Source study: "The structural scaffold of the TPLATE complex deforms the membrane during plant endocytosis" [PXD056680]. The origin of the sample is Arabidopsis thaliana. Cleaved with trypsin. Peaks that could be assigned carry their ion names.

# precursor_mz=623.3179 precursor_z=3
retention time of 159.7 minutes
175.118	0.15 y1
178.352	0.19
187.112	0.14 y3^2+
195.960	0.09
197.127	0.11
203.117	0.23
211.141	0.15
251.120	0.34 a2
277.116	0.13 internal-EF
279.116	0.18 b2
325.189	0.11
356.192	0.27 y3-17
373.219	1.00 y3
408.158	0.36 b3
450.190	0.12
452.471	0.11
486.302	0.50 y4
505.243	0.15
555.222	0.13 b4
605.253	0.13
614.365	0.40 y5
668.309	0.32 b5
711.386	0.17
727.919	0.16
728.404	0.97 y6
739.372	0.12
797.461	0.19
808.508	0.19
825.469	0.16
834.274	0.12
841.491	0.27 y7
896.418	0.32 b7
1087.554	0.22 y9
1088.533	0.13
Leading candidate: FMEFLIDMLNQLPTR
P(correct): 0.99
Formula: C85H134N20O23S2
Precursor mass error: -2.9 ppm
Explained intensity: 68%
Bond coverage: 12 of 14
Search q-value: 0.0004
Order not fixed by the main ion series: F1-M2, P13-T14